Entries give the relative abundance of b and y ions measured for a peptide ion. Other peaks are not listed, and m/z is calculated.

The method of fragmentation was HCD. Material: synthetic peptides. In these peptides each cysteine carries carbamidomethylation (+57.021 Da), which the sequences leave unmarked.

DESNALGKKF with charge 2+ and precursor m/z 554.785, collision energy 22
166.086/0.68 y1
245.077/0.53 b2
294.181/0.31 y2
332.109/0.14 b3
389.235/0.03 y7 2+
422.276/0.07 y3
432.751/0.84 y8 2+
446.152/0.08 b4
472.246/0.26 b9 2+
479.298/0.42 y4
497.272/1.00 y9 2+
517.189/0.37 b5
592.382/0.37 y5
630.273/0.20 b6
663.419/0.21 y6
687.294/0.04 b7
777.462/0.21 y7
815.389/0.11 b8
864.494/0.43 y8

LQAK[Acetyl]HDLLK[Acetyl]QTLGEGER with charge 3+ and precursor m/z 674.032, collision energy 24
175.119/0.03 y1
242.150/0.14 b2
361.183/0.13 y3
424.735/0.03 b7 2+
445.222/0.08 y8 2+
481.277/0.03 b8 2+
490.226/0.12 y4
530.275/0.21 y9 2+
547.247/1.00 y5
566.330/0.46 b9 2+
586.817/0.04 y10 2+
630.359/0.31 b10 2+
660.331/0.57 y6
680.883/0.34 b11 2+
735.378/0.03 b6
737.425/0.06 b12 2+
761.379/0.72 y7
769.402/0.02 y13 2+
848.462/0.22 b7
889.437/0.68 y8
889.973/0.24 y15 2+
954.003/0.03 y16 2+
961.547/0.40 b8
1059.543/0.20 y9
1131.652/0.20 b9
1259.711/0.03 b10

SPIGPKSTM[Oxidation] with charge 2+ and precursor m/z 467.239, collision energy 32
166.053/0.27 y1
185.092/0.46 b2
267.101/0.04 y2
290.144/0.03 y5 2+
298.176/0.08 b3
334.192/0.03 b7 2+
354.133/0.03 y3
355.198/0.08 b4
423.723/0.21 y8 2+
482.228/0.05 y4
579.281/0.35 y5
636.302/1.00 y6
667.377/0.03 b7
749.386/0.37 y7
768.425/0.04 b8
846.439/0.02 y8

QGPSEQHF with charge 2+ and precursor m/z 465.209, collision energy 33
166.086/0.61 y1
186.087/0.15 b2
303.145/1.00 y2
372.669/0.71 y6 2+
382.670/0.25 b7 2+
431.204/0.19 y3
560.246/0.33 y4
647.278/0.79 y5
744.331/0.53 y6
801.353/0.23 y7

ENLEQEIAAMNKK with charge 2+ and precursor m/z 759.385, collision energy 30
147.113/0.23 y1
244.093/1.00 b2
275.208/0.14 y2
357.177/0.41 b3
389.251/0.34 y3
486.219/0.16 b4
516.779/0.09 y9 2+
520.291/0.36 y4
581.300/0.11 y10 2+
591.328/0.50 y5
614.278/0.09 b5
637.842/0.30 y11 2+
662.365/0.93 y6
694.864/0.11 y12 2+
743.321/0.16 b6
775.449/0.66 y7
856.405/0.07 b7
904.492/0.68 y8
927.442/0.05 b8
998.479/0.07 b9
1032.551/0.75 y9
1161.593/0.73 y10
1274.677/0.20 y11

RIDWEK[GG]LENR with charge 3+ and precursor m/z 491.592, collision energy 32
175.119/0.12 y1
266.148/0.02 y4 2+
270.192/0.03 b2
289.162/0.31 y2
385.219/0.56 b3
387.217/0.09 y5 2+
418.204/0.62 y3
471.743/0.06 b6 2+
528.285/0.02 b7 2+
531.289/1.00 y4
544.778/0.02 y7 2+
571.299/0.38 b4
700.341/0.48 b5
773.426/0.24 y5
902.469/0.05 y6
942.479/0.04 b6

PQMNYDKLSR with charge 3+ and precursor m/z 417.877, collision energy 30
175.119/0.29 y1
226.119/0.57 b2
252.169/0.15 y4 2+
262.151/0.55 y2
309.682/0.06 y5 2+
357.159/0.08 b3
375.235/1.00 y3
391.214/0.18 y6 2+
448.235/0.24 y7 2+
471.202/0.33 b4
503.330/0.70 y4
513.755/0.50 y8 2+
577.785/0.22 y9 2+
618.357/0.52 y5
634.265/0.09 b5
749.292/0.10 b6
781.420/0.30 y6
895.463/0.47 y7
1026.504/0.06 y8

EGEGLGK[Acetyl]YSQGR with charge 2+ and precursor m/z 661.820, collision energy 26
175.119/0.03 y1
187.071/0.10 b2
232.140/0.13 y2
316.114/0.04 b3
357.177/0.03 b7 2+
360.199/0.08 y3
373.135/0.03 b4
390.704/0.01 y6 2+
419.214/0.03 y7 2+
447.231/0.32 y4
475.756/0.05 y8 2+
486.219/0.06 b5
504.267/0.08 y9 2+
543.241/0.02 b6
568.788/0.06 y10 2+
597.299/0.03 y11 2+
610.294/0.57 y5
713.346/0.04 b7
780.400/0.16 y6
837.421/1.00 y7
876.410/0.02 b8
950.505/0.10 y8
1007.527/0.20 y9
1136.569/0.02 y10

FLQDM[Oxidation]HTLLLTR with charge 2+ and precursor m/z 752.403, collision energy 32
175.119/0.45 y1
261.160/0.48 b2
276.167/0.44 y2
389.251/0.56 y3
427.266/0.14 y7 2+
500.784/0.19 y8 2+
502.335/0.60 y4
504.245/0.20 b4
558.298/0.16 y9 2+
614.823/0.12 b10 2+
615.419/0.67 y5
622.327/0.30 y10 2+
651.281/0.03 b5
678.869/0.32 y11 2+
716.466/1.00 y6
788.340/0.07 b6
853.525/0.81 y7
889.387/0.07 b7
1000.561/0.15 y8
1002.471/0.07 b8
1115.588/0.30 y9
1228.639/0.04 b10
1243.646/0.18 y10

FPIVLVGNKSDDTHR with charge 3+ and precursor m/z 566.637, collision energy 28
175.119/0.07 y1
245.128/0.31 b2
358.213/0.14 b3
365.659/0.04 y6 2+
413.226/0.11 y3
429.707/0.03 y7 2+
457.281/0.11 b4
486.728/0.03 y8 2+
515.239/0.31 y9 2+
528.253/0.07 y4
564.773/0.44 y10 2+
570.365/0.06 b5
585.830/0.01 b11 2+
621.315/0.73 y11 2+
643.279/0.07 y5
669.433/0.04 b6
670.849/1.00 y12 2+
727.392/0.86 y13 2+
730.311/0.20 y6
775.918/0.34 y14 2+
858.406/0.01 y7
1029.471/0.06 y9
1128.539/0.03 y10

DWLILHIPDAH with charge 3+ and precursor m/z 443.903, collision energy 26
156.077/0.22 y1
220.100/0.02 y4 2+
227.114/0.28 y2
276.642/0.01 y5 2+
302.114/0.38 b2
342.141/0.02 y3
345.172/0.38 y6 2+
389.716/0.01 b6 2+
401.714/0.44 y7 2+
415.198/0.05 b3
439.194/0.54 y4
458.256/0.36 y8 2+
514.798/1.00 y9 2+
528.282/0.02 b4
552.278/0.22 y5
607.838/0.03 y10 2+
689.337/0.14 y6
778.425/0.02 b6
802.421/0.11 y7
915.505/0.01 y8

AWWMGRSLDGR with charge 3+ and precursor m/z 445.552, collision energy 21
232.140/0.06 y2
258.124/0.16 b2
380.707/0.05 y7 2+
444.203/0.01 b3
446.227/0.16 y8 2+
539.267/1.00 y9 2+
632.306/0.05 y10 2+

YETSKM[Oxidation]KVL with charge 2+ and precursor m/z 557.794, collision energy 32
132.102/0.08 y1
231.170/0.19 y2
293.113/1.00 b2
359.265/0.07 y3
361.217/0.03 y6 2+
394.161/0.10 b3
411.741/0.28 y7 2+
442.713/0.14 b7 2+
476.263/0.13 y8 2+
481.193/0.02 b4
492.247/0.57 b8 2+
506.301/0.09 y4
609.288/0.04 b5
634.396/0.09 y5
822.475/0.52 y7
884.418/0.20 b7
951.518/0.10 y8
983.487/0.03 b8